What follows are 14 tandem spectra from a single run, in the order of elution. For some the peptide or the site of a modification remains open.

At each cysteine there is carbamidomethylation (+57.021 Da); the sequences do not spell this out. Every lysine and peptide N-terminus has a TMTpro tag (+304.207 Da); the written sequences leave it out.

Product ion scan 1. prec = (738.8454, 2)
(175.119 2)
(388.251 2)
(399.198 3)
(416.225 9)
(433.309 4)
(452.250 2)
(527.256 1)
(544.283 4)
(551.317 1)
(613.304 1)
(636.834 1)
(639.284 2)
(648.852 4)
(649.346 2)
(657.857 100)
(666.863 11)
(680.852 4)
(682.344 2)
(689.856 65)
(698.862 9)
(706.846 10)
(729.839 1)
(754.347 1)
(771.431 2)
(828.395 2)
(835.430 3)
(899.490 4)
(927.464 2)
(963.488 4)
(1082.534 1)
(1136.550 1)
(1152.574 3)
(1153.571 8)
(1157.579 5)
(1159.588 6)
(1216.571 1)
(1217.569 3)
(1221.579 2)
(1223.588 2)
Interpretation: M(ox)VSQS(ph)QPGSR - 0.80; or M(ox)VS(ph)QSQPGSR - 0.20
These differ only in where the modification sits.
Fragment annotation (first sequence): precursor-H3PO4++ (689.856); precursor-CH4SO++ (706.846); y4 (416.225); y5 (544.283); b6-H3PO4 (963.488); y4-NH3 (399.198); b5-H3PO4 (835.430); y9-H3PO4 (927.464); y8-H3PO4 (828.395); y1 (175.119); b1 (452.250); precursor-H2O++ (729.839); y6-H3PO4 (613.304); y5-NH3 (527.256); b2 (551.317)

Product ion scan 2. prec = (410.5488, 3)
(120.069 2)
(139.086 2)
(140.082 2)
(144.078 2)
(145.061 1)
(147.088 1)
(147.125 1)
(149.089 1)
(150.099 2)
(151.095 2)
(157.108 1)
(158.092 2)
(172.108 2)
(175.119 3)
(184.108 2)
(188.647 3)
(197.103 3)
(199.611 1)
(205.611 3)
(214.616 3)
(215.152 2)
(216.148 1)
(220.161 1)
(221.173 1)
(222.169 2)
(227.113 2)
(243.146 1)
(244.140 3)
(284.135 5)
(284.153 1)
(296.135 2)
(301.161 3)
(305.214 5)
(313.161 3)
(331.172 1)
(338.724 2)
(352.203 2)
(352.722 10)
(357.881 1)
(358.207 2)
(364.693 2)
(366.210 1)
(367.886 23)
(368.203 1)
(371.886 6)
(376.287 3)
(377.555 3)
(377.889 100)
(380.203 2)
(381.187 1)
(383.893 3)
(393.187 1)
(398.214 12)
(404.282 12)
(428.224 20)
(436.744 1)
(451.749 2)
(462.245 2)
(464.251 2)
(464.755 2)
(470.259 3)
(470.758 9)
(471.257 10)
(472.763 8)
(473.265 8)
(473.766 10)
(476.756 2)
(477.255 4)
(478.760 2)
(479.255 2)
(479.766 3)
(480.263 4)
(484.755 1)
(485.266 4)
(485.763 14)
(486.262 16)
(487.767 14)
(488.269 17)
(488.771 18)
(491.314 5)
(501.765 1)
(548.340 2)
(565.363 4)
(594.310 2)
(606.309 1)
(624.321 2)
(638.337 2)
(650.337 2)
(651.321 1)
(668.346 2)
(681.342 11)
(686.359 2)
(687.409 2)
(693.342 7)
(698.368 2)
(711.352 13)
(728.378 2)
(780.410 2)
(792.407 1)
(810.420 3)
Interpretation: VSGRPSS(ph)R - 0.70; or VSGRPS(ph)SR - 0.25
These differ only in where the modification sits.
Fragment annotation (first sequence): precursor-H3PO4+++ (377.889); y4-H3PO4 (428.224); int SGRP (398.214); b1 (404.282); b4++ (352.722); b2 (491.314); intact tag (305.214); y1 (175.119); int SGR (301.161); a1 (376.287); y2-H3PO4 (244.140); y4-H3PO4++ (214.616); b3 (548.340); b4-NH3 (687.409); y7-H3PO4 (728.378); y1-NH3 (158.092); y7-H3PO4++ (364.693); y3-H3PO4 (331.172); y1-H2O (157.108)

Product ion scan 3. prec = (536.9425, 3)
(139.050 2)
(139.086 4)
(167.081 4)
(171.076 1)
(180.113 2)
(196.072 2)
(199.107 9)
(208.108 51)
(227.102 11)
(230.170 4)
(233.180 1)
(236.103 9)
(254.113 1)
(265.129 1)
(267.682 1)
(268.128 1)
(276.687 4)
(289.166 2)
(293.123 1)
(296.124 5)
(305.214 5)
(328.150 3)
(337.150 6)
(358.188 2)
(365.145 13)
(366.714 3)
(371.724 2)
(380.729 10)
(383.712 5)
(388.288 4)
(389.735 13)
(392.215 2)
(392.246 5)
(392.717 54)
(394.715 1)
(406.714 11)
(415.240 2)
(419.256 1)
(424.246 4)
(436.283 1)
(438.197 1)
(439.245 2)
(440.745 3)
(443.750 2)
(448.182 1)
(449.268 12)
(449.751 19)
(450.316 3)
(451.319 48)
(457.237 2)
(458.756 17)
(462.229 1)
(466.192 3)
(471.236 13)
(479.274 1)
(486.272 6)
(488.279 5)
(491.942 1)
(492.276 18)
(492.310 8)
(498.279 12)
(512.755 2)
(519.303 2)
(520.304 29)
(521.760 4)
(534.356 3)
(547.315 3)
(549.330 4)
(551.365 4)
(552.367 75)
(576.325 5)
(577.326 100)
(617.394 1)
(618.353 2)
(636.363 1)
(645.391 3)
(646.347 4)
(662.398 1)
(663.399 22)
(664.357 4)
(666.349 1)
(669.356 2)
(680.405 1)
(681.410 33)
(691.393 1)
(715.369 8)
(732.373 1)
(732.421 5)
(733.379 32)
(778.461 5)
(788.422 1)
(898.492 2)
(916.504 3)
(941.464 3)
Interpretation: SGAGSS(ph)PETK - 0.99
Fragment annotation: b4 (577.326); y2 (552.367); y1 (451.319); y3 (681.410); b6-H3PO4 (733.379); b3 (520.304); y3-H2O (663.399); y4++ (389.735); b2 (449.268); int PE (227.102); y4-H2O++ (380.729); int PE-CO (199.107); a3 (492.310); b1 (392.246); y4 (778.461); intact tag (305.214); b5 (664.357); y2++ (276.687); a4 (549.330); b5-H2O (646.347); y5-H3PO4++ (424.246); y2-H2O (534.356); int PET (328.150); a5 (636.363); y2-H2O++ (267.682)

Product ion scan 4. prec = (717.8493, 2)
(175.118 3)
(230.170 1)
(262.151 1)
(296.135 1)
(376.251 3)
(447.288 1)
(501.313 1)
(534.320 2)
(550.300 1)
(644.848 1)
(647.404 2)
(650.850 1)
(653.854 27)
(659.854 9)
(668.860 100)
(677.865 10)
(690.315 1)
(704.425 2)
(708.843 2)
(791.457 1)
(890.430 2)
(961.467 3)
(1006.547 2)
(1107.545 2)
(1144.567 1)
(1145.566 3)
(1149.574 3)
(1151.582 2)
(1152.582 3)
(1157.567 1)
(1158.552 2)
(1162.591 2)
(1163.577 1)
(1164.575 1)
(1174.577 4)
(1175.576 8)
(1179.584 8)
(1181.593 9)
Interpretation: AASLGSSQS(ph)SR - 0.85; or AASLGSS(ph)QSSR - 0.05; or AASLGSSQSS(ph)R - 0.05
These differ only in where the modification sits.
Fragment annotation (first sequence): precursor-H3PO4++ (668.860); b1 (376.251); y10-H3PO4 (961.467); y1 (175.118); b4 (647.404); b5 (704.425); b3 (534.320); precursor-H2O++ (708.843); b10-H3PO4 (1162.591); y9-H3PO4 (890.430); b8 (1006.547); y7-H3PO4 (690.315); b2 (447.288); y2 (262.151); b6 (791.457)

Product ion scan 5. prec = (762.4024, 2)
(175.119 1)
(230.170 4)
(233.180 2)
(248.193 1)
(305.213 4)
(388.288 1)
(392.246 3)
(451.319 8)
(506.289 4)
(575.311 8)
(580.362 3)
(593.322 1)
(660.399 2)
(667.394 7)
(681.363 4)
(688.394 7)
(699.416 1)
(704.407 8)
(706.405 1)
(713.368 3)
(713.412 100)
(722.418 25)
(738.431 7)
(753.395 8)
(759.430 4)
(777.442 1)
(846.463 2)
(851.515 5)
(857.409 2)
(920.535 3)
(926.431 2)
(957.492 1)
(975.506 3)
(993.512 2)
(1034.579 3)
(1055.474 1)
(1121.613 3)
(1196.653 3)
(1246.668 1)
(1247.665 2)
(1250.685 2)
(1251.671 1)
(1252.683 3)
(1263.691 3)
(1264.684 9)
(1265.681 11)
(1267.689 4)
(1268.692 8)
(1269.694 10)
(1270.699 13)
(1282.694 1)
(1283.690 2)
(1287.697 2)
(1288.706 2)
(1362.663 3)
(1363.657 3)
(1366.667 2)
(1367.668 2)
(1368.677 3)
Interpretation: SNS(ph)LASEK - 0.99
Fragment annotation: precursor-H3PO4++ (713.412); y1 (451.319); b3-H3PO4 (575.311); precursor-H2O++ (753.395); y3 (667.394); y4 (738.431); b4-H3PO4 (688.394); y5 (851.515); b5-H3PO4 (759.430); b2 (506.289); intact tag (305.213); y6-H3PO4 (920.535); b7-H3PO4 (975.506); b1 (392.246); y2 (580.362); y7-H3PO4 (1034.579); b5 (857.409); b6-H3PO4 (846.463); b6-H2O (926.431); b7-H2O (1055.474)

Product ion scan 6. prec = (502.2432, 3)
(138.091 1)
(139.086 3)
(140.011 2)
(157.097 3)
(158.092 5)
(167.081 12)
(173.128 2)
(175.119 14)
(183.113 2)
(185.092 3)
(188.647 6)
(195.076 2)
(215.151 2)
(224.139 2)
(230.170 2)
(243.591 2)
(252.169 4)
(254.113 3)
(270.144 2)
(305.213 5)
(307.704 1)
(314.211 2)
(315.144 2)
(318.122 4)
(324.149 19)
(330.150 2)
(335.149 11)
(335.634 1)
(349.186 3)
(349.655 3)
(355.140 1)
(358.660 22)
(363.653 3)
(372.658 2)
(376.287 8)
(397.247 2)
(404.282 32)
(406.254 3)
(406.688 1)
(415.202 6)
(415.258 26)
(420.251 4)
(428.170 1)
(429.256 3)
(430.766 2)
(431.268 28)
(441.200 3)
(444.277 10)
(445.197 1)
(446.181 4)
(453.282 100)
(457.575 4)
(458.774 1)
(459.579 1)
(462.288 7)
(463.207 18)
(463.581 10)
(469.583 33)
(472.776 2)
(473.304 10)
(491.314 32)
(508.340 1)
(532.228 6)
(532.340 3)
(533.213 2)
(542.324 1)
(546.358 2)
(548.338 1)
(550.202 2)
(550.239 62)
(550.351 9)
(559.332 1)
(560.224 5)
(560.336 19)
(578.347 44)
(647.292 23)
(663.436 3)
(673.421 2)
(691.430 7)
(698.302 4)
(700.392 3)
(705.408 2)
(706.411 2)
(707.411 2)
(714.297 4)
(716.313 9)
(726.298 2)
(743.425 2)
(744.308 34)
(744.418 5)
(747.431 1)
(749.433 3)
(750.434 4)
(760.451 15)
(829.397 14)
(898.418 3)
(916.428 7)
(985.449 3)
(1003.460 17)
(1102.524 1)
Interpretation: VSSLS(ph)PSQCR - 0.99
Fragment annotation: y4 (550.239); b3 (578.347); precursor-H3PO4+++ (469.583); b2 (491.314); b1 (404.282); y5 (647.292); y6-H3PO4++ (358.660); b3-H2O (560.336); y5++ (324.149); y3 (463.207); y9-H3PO4 (1003.460); b5-H3PO4 (760.451); y1 (175.119); y7-H3PO4 (829.397); int PS-H2O (167.081); y2 (335.149); b2-H2O (473.304); a3 (550.351); y6-H3PO4 (716.313); a1 (376.287); b4 (691.430); y8-H3PO4 (916.428); y7-H3PO4++ (415.202); y4-H2O (532.228); intact tag (305.213); y1-NH3 (158.092); y2-NH3 (318.122); y3-NH3 (446.181); a4 (663.436); int PS (185.092); int PS-CO (157.097); y4-NH3 (533.213); b4-H2O (673.421); y5-H2O++ (315.144); y3-H2O (445.197)

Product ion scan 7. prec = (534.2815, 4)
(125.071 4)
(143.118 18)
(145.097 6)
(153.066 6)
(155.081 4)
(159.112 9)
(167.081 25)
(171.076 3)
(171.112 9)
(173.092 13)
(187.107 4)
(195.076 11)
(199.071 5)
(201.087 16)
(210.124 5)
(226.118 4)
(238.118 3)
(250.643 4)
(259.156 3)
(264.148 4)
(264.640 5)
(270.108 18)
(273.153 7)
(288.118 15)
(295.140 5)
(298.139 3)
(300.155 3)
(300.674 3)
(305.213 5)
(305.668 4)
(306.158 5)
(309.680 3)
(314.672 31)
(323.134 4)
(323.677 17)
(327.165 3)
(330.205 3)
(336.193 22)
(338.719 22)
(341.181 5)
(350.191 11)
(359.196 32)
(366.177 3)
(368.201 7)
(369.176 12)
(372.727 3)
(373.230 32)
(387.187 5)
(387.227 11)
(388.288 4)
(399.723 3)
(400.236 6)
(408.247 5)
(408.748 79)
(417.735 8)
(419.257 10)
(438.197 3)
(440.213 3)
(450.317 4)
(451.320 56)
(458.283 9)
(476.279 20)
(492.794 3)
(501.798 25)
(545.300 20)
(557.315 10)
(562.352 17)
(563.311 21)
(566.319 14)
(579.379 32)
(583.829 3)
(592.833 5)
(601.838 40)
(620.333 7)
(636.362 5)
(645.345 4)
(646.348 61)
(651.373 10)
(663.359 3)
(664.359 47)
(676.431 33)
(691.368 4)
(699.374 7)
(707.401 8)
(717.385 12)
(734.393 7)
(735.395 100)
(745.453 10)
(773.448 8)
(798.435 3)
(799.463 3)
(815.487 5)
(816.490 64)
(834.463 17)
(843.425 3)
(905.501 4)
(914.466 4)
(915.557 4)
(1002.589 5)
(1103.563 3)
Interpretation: NGSTAVAESVAS(ph)PQK - 0.99
Fragment annotation: b5 (735.395); y5-H3PO4++ (408.748); y5-H3PO4 (816.490); b4-H2O (646.348); y1 (451.320); b4 (664.359); y9-H3PO4++ (601.838); y3 (676.431); y4-H3PO4++ (373.230); y2 (579.379); y7-H3PO4++ (501.798); y3++ (338.719); b3 (563.311); b3-H2O (545.300); b2 (476.279); int AES-H2O (270.108); int AV-CO (143.118); b6 (834.463); y2-NH3 (562.352); int AE (201.087); int AES (288.118); y8-H3PO4++ (566.319); int TA (173.092); b5-H2O (717.385); b1 (419.257); y10-H3PO4++ (651.373); y4-H3PO4 (745.453); int AV (171.112); int SV-CO (159.112); y6-H3PO4++ (458.283); a5 (707.401); int TA-CO (145.097); y7-H3PO4 (1002.589); intact tag (305.213); a4 (636.362); int VAES (387.187); y6-H3PO4 (915.557); int TA-H2O (155.081); int PQ (226.118); y5 (914.466); b7 (905.501); int SV (187.107); y3-NH3++ (330.205); int VAE (300.155); b9-H2O (1103.563); y4 (843.425)

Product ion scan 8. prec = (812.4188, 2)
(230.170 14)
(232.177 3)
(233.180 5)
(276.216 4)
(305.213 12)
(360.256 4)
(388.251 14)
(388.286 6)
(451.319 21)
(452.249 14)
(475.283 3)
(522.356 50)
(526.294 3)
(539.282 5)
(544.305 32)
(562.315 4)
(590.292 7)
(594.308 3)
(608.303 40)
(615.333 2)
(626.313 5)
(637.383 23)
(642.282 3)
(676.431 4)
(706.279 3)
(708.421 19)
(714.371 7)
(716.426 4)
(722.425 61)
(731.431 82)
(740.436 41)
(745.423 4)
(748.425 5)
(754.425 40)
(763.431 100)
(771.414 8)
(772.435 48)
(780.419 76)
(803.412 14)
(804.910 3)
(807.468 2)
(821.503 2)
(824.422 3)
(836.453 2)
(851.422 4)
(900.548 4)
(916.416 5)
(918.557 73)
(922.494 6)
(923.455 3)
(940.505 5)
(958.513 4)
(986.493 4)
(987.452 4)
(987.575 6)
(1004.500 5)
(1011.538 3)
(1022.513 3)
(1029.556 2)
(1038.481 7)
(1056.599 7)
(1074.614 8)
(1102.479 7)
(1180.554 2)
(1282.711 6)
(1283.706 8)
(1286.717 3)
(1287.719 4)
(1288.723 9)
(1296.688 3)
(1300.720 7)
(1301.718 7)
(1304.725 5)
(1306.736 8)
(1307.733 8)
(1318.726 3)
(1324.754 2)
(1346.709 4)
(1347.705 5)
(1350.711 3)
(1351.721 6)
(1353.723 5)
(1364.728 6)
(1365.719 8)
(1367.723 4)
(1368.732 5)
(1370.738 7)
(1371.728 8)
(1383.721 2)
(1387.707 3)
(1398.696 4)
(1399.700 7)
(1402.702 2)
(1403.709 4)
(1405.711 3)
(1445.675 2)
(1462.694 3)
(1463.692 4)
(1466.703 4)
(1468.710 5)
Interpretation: M(ox)SS(ph)PLADAK - 0.99
Fragment annotation: precursor-H3PO4++ (763.431); precursor-CH4SO++ (780.419); y6 (918.557); y2 (522.356); b3-H3PO4 (608.303); y3 (637.383); y1 (451.319); y4 (708.421); b1 (452.249); precursor-H2O++ (803.412); intact tag (305.213); y8-H3PO4 (1074.614); b7 (1102.479); b7-CH4SO (1038.481); y7-H3PO4 (987.575); b7-H3PO4 (1004.500); b5 (916.416); b2 (539.282); y6-H2O (900.548); b6 (987.452); b6-CH4SO (923.455); b3-CH4SO (642.282); b2-CH4SO (475.283); b3 (706.279); y5 (821.503)

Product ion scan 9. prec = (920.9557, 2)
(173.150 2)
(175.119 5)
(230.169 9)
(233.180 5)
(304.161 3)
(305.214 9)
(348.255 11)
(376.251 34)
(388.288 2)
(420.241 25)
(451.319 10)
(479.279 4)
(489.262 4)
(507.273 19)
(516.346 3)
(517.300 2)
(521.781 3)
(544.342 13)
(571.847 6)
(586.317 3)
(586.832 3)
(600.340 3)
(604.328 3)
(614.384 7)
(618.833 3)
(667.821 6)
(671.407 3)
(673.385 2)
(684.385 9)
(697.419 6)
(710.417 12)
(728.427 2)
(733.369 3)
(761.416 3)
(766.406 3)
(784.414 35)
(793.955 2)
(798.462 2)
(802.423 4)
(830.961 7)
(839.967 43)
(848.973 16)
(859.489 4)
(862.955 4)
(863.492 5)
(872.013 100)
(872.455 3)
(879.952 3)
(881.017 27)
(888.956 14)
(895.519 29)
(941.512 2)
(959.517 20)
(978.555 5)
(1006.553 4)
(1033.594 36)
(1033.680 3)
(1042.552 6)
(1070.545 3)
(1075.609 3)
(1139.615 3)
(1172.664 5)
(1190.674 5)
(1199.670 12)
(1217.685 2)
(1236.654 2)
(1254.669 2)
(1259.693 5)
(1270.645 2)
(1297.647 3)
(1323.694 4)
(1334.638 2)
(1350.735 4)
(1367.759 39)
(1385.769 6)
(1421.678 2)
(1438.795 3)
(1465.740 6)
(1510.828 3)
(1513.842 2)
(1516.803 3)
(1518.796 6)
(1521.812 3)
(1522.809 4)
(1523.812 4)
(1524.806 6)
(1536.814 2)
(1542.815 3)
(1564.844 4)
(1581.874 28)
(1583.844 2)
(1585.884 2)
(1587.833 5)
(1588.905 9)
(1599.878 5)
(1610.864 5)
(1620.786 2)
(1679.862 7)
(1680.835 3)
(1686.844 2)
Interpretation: DSPPT(ph)PTM(ox)YK - 0.95
Fragment annotation: b5-H3PO4 (784.414); y5-CH4SO (895.519); b1 (420.241); y5 (959.517); b2 (507.273); precursor-CH4SO++ (888.956); y1 (451.319); intact tag (305.214); y2 (614.384); y3-CH4SO (697.419); y8++ (667.821); y6-H3PO4 (1042.552); b2-H2O (489.262); a2 (479.279); y9-H3PO4 (1323.694); y8-H3PO4++ (618.833); y3 (761.416); b3 (604.328); y6-H3PO4++ (521.781); y7-H3PO4 (1139.615); b3-H2O (586.317); y8 (1334.638); y8-CH4SO (1270.645); y5-H2O (941.512); y8-H3PO4 (1236.654); y9 (1421.678); y4-CH4SO (798.462)

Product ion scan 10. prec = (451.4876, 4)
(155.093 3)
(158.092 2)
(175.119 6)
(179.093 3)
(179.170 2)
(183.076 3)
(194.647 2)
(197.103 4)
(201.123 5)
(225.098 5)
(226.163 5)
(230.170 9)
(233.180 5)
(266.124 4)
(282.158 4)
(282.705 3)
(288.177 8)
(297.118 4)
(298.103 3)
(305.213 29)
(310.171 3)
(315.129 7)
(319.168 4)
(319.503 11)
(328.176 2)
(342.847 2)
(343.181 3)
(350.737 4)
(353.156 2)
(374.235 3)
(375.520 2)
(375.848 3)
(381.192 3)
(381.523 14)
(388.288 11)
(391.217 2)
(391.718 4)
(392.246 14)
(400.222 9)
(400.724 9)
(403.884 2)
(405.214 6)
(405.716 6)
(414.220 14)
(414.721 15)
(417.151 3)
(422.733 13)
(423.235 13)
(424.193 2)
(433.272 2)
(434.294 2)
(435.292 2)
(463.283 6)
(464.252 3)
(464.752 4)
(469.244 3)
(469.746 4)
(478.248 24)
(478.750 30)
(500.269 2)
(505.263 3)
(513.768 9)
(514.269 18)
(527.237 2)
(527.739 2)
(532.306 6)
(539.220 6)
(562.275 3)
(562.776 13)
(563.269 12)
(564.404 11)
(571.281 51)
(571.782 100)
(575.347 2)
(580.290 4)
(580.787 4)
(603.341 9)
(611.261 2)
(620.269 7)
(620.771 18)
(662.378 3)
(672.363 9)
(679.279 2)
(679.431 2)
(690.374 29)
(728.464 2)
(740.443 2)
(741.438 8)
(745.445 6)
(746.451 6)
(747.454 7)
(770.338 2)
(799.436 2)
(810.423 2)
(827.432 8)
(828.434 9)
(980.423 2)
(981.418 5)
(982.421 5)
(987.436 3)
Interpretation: SAS(ph)ASHQADIK - 0.90; or SASAS(ph)HQADIK - 0.10
These differ only in where the modification sits.
Fragment annotation (first sequence): b9-H3PO4++ (571.281); b5-H3PO4 (690.374); intact tag (305.213); b7-H3PO4++ (478.248); b6-H3PO4++ iso1 (414.721); b1 (392.246); b6-H3PO4++ (414.220); y2 (564.404); b4-H3PO4 (603.341); b8-H3PO4++ (513.768); b6-H3PO4 (827.432); b9++ (620.269); int QAD (315.129); b2 (463.283); b3-H3PO4 (532.306); y1++ (226.163); y2++ (282.705); a2 (435.292); b5-H2O (770.338); y3 (679.431); b7++ iso1 (527.739); b9-H2O++ (611.261); b7++ (527.237); int ASHQ (424.193); int SHQ (353.156); y1-NH3 (434.294)

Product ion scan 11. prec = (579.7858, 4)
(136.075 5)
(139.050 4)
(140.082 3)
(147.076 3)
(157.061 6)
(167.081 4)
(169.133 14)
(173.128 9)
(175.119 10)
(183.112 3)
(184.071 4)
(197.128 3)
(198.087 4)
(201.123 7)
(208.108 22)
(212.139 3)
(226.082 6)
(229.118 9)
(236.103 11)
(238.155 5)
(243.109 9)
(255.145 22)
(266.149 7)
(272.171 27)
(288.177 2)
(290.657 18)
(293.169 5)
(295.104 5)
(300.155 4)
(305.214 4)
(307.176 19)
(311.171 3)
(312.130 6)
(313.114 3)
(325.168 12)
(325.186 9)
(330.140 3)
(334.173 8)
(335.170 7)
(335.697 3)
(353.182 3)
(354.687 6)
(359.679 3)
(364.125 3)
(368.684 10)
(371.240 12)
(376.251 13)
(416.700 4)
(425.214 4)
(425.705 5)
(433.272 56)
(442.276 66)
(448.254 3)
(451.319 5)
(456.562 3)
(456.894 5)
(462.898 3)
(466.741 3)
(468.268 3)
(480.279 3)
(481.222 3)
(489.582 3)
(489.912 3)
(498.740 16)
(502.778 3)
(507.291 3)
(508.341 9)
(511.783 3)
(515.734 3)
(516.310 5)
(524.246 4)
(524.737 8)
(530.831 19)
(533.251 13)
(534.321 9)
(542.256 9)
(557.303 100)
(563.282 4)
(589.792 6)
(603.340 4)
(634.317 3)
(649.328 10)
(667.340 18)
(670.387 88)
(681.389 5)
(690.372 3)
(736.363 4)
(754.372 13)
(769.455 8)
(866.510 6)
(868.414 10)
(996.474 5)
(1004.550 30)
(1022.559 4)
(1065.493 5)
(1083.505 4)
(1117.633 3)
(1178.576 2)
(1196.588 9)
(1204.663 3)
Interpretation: AGM(ox)SSNQSISS(ph)PVLDAVPR - 0.95
Fragment annotation: y5 (557.303); y6 (670.387); y4 (442.276); b2 (433.272); y2 (272.171); y2-NH3 (255.145); b4 (667.340); int PV-CO (169.133); b1 (376.251); b5 (754.372); y3 (371.240); y1 (175.119); b4-H2O (649.328); b6 (868.414); int NQ (243.109); int SI-CO (173.128); int LD (229.118); b9 (1196.588); y7 (769.455); int SI (201.123); y8 (866.510); int SNQ-H2O (312.130); b8-H2O (1065.493); b3-CH4SO (516.310); b7 (996.474); y10-H3PO4 (1022.559); b8 (1083.505); b5-H2O (736.363); int LDA (300.155); intact tag (305.214); b4-CH4SO (603.340); y9-H3PO4++ (468.268); int PV (197.128); y10-H3PO4++ (511.783); int SI-H2O (183.112); int SNQ (330.140); int S(ph)PV (364.125); y6++ (335.697); b5-CH4SO (690.372); b9-H2O (1178.576)

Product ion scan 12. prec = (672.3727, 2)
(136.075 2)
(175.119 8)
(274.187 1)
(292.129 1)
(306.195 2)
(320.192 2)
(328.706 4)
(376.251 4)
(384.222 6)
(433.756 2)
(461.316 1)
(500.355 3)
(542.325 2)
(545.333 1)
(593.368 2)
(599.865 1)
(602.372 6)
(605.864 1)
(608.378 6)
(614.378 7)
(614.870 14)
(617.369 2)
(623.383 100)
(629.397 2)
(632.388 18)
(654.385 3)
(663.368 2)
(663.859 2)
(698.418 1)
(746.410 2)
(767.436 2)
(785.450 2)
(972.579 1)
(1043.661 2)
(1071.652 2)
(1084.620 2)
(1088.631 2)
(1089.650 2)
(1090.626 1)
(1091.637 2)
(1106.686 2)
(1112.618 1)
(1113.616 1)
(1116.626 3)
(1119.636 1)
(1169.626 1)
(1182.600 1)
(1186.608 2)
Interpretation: RSS(ph)ELLVR - 0.80; or RS(ph)SELLVR - 0.20
These differ only in where the modification sits.
Fragment annotation (first sequence): precursor-H3PO4++ (623.383); y1 (175.119); y4 (500.355); y5-H2O++ (306.195); b7-H3PO4 (1071.652); y5 (629.397); precursor-H2O++ (663.368); precursor-NH3++ (663.859); y7-H3PO4 (785.450); b3-H3PO4 (617.369); b4-H3PO4 (746.410); y2 (274.187); b7 (1169.626); b6-H3PO4 (972.579); y6-H3PO4 (698.418); b1 (461.316)

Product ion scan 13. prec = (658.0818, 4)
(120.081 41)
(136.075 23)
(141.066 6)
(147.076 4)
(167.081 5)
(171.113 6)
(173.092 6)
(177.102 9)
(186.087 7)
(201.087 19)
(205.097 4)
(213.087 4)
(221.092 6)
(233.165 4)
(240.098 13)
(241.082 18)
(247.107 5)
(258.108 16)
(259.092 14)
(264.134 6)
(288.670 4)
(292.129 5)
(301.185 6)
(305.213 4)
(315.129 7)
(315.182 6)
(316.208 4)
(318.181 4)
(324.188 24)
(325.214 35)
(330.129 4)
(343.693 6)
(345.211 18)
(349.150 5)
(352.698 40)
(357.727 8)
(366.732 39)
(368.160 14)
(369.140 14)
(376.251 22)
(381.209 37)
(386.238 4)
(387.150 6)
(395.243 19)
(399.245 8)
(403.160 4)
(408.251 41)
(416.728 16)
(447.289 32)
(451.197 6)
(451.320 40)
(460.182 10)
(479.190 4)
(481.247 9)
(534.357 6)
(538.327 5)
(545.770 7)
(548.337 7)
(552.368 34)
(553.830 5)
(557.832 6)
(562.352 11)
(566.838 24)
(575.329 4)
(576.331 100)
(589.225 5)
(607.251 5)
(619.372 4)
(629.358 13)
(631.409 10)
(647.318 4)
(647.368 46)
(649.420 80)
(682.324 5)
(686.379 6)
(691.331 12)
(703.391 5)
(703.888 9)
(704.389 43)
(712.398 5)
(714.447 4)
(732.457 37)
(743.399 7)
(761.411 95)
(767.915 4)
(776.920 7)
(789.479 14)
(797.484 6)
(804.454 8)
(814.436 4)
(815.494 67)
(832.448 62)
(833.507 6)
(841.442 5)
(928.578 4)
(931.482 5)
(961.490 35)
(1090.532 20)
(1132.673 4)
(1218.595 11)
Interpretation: AAEAGGAEEQYGFLTT(ph)PTK - 0.99
Fragment annotation: b3 (576.331); b6 (761.411); y3 (649.420); b7 (832.448); b4 (647.368); b5 (704.389); imm. F (120.081); y1 (451.320); y4-H3PO4++ (366.732); y4-H3PO4 (732.457); y3++ (325.214); b8 (961.490); y2 (552.368); b2 (447.289); imm. Y (136.075); b1 (376.251); b9 (1090.532); int AE (201.087); int EE-H2O (241.082); int EQ (258.108); int EE (259.092); int EEQ-H2O (369.140); int YGF (368.160); b4-H2O (629.358); int EQ-H2O (240.098); b10 (1218.595); y3-H2O (631.409); int YGFL (481.247); int GF-CO (177.102); a7 (804.454); a3 (548.337); b6-H2O (743.399); int AGG (186.087); int EAGG (315.129); b5-H2O (686.379); int EEQ (387.150); int YG (221.092); int AE-CO (173.092); y2-H2O (534.357); int QY-CO (264.134); y5-H3PO4 (833.507); y5 (931.482); int QYG (349.150); int QY (292.129); a4 (619.372); int GF (205.097); y3-H2O++ (316.208); b7-H2O (814.436); intact tag (305.213); int GFL (318.181); int AEE (330.129)

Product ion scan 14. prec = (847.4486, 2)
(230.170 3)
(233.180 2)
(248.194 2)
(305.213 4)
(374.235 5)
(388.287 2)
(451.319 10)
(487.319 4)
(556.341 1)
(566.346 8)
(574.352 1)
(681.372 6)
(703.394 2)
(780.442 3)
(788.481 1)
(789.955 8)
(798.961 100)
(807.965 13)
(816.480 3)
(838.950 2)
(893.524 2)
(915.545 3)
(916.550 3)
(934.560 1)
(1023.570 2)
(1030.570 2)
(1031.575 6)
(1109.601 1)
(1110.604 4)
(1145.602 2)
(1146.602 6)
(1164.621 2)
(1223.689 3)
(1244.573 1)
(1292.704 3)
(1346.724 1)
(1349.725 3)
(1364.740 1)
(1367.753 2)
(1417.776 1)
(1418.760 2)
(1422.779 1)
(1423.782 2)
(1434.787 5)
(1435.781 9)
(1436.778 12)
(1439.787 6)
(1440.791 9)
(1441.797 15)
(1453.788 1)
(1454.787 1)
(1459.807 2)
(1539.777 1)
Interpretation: S(ph)LSELVDDK - 0.99
Fragment annotation: y1 (451.319); y2 (566.346); y3 (681.372); b2-H3PO4 (487.319); intact tag (305.213); b6-H3PO4 iso1 (916.550); y4 (780.442); b5-H3PO4 (816.480); b6-H3PO4 (915.545); y5 (893.524); b4-H3PO4 (703.394); b7-H3PO4 (1030.570); b8-H3PO4 (1145.602); b3-H3PO4 (574.352); y7 (1109.601)

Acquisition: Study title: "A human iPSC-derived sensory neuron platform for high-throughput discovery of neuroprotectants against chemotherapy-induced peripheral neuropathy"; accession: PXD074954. The sample is from Homo sapiens. Sample details: run type: fraction series; extract: Fe-NTA phosphopeptide enrichment; fraction: 4. Proteolysis: trypsin. Note that the data were acquired on Orbitrap Ascend with HCD fragmentation.